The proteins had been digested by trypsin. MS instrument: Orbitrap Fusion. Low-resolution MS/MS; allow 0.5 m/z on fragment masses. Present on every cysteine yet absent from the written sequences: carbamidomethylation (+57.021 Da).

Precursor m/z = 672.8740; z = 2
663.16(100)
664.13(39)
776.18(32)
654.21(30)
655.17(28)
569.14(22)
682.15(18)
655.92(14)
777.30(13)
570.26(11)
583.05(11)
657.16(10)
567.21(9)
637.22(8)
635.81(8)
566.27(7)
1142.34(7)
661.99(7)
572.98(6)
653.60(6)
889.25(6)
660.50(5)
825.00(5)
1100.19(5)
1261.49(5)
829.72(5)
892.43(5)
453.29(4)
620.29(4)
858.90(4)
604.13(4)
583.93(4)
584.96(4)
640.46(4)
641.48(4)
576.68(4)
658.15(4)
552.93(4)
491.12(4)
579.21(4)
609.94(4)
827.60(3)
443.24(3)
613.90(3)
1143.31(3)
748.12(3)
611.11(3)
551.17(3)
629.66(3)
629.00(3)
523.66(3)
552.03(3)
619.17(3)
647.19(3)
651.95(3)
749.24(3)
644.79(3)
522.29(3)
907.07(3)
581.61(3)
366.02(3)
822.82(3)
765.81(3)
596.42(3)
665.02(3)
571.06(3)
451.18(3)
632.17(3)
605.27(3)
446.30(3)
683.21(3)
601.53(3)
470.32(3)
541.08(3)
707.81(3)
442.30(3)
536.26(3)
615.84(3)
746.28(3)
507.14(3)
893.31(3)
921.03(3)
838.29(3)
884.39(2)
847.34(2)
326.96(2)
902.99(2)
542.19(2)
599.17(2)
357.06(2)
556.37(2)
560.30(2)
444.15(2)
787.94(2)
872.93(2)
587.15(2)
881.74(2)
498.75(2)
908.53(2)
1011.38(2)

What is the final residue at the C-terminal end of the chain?
S = serine.

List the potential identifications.
VNEILLPISYPS
Estimated probability: 0.99

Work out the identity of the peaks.
366.02 is y3, 541.08 is a5, 551.17 is b5-H2O, 569.14 is b5, 654.21 is a6, 663.16 is y6, 682.15 is b6, 683.21 is b6 isotope, 776.18 is y7, 777.30 is y7 isotope, 889.25 is y8, 892.43 is b8, 893.31 is b8 isotope, 1142.34 is b10, 1143.31 is b10 isotope

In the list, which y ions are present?
y3, y6, y7 and y8.

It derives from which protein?
SOUL heme-binding protein (KP509_29G063700, A0A8T2R9A1), residues 246 to 257.

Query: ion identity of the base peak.
The ion y6 accounts for m/z 663.16: the last 6 residues (PISYPS), charge 1+.